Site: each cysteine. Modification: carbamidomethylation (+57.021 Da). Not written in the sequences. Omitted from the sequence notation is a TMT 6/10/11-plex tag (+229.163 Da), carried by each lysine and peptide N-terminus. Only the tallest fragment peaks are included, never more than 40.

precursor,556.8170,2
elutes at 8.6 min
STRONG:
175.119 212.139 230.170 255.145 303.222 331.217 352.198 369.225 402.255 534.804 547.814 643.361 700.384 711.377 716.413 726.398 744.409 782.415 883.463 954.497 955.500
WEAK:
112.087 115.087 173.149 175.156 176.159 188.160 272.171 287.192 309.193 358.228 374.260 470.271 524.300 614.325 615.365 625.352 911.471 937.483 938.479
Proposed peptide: TAPGSTPPR
Probability: 0.99
Not ruled out: -
Modifications: only the fixed ones
Monoisotopic mass: 1111.6189 Da
Cleavages seen: 7 of 8
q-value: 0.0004
Protein match: Nidogen 2 (NID2, A0A8V0ZB31)
Protein positions: 947-955
Stretches of unproven order: G4-S5
Peak annotations: y1 (175.119) | y2 (272.171) | y3 (369.225) | y4 (470.271) | y6 (614.325) | y7 (711.377) | y8 (782.415) | b1 (331.217) | b2 (402.255) | b5 (643.361) | b6 (744.409) | y2-NH3 (255.145) | y3-NH3 (352.198) | b5-H2O (625.352) | b6-H2O (726.398) | a1 (303.222) | a2 (374.260) | a5 (615.365) | a6 (716.413) | precursor-H2O++ (547.814) | imm(R-NH3) (112.087) | tag ion (230.170)

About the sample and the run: Organism: Gallus gallus. Proteolytic enzyme: trypsin. The instrument in this experiment was Q Exactive Plus; ions were fragmented by HCD.